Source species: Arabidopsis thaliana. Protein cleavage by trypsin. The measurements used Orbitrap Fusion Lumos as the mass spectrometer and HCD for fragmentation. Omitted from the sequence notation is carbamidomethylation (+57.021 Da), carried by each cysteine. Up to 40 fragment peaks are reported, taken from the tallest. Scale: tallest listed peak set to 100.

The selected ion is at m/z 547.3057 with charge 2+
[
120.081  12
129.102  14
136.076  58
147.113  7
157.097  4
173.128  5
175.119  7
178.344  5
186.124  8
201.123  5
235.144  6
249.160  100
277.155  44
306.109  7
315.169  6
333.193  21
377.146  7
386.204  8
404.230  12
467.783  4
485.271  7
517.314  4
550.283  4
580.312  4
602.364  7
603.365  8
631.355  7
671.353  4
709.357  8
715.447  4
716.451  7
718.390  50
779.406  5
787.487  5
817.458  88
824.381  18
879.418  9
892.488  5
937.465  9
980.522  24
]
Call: LYVSNLAWK
Estimated confidence: confident, 99%
Theoretical neutral mass: 1092.5968 Da; Intensity explained: 72%; Order not fixed by the main ion series: none
What each peak is:
[
120.081  12 (n/a)
129.102  14 (y1-H2O)
136.076  58 (imm. Y)
147.113  7 (y1)
157.097  4 (n/a)
173.128  5 (n/a)
175.119  7 (n/a)
178.344  5 (n/a)
186.124  8 (n/a)
201.123  5 (n/a)
235.144  6 (n/a)
249.160  100 (a2)
277.155  44 (b2)
306.109  7 (n/a)
315.169  6 (internal SNL)
333.193  21 (y2)
377.146  7 (n/a)
386.204  8 (internal SNLA)
404.230  12 (y3)
467.783  4 (n/a)
485.271  7 (n/a)
517.314  4 (y4)
550.283  4 (n/a)
580.312  4 (n/a)
602.364  7 (n/a)
603.365  8 (n/a)
631.355  7 (y5)
671.353  4 (n/a)
709.357  8 (n/a)
715.447  4 (n/a)
716.451  7 (n/a)
718.390  50 (y6)
779.406  5 (n/a)
787.487  5 (n/a)
817.458  88 (y7)
824.381  18 (n/a)
879.418  9 (n/a)
892.488  5 (n/a)
937.465  9 (n/a)
980.522  24 (y8)
]